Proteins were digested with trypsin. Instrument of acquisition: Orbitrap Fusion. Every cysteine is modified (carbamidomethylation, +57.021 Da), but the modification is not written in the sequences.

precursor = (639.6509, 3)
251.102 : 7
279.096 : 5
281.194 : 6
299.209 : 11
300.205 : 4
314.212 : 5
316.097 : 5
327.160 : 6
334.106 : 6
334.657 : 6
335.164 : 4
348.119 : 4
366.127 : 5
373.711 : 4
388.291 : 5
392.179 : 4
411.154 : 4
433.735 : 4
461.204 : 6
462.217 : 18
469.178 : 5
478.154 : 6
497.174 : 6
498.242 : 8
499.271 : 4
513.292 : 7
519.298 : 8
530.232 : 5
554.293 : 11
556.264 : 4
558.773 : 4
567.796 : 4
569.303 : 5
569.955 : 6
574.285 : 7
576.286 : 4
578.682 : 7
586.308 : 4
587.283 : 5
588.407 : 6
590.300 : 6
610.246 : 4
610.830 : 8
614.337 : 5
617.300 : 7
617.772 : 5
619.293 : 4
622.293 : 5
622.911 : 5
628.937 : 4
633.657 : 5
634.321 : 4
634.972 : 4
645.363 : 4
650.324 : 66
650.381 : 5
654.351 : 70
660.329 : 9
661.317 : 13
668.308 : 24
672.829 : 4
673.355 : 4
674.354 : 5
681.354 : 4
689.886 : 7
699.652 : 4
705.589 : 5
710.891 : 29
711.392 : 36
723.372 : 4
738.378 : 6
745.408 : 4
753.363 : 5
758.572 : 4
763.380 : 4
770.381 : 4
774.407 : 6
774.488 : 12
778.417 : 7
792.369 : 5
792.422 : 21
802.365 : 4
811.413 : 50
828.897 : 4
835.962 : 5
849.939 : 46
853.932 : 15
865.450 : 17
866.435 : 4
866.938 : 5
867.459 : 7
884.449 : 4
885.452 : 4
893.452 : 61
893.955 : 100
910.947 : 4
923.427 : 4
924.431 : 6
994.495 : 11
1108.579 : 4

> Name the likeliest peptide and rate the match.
{"MSDYISLLESKPTNYR": "very high, 99%"}

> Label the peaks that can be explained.
y5 650.324
y6 +K 778.417
y7 +S 865.450
y8 +E 994.495
y9++ +L 554.293
y10++ +L 610.830
y11++ +S 654.351
y12++ +I 710.891
y13++ +Y 792.422
y14++ +D 849.939
y15++ +S 893.452
b3 +MSD 334.106
b4 +Y 497.174
b5 +I 610.246
b11++ 634.321
y15-H2O++ 884.449
b3-H2O 316.097
b7-H2O 792.369
parent-H2O+++ 633.657
int. SDY-H2O 348.119
int. SDY 366.127
int. DYI 392.179
y12++ M+1 711.392
y15++ M+1 893.955

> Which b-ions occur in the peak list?
b3, b4, b5 and b11.

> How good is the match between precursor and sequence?
The calculated m/z is 639.6523, so the error is -2.1 ppm.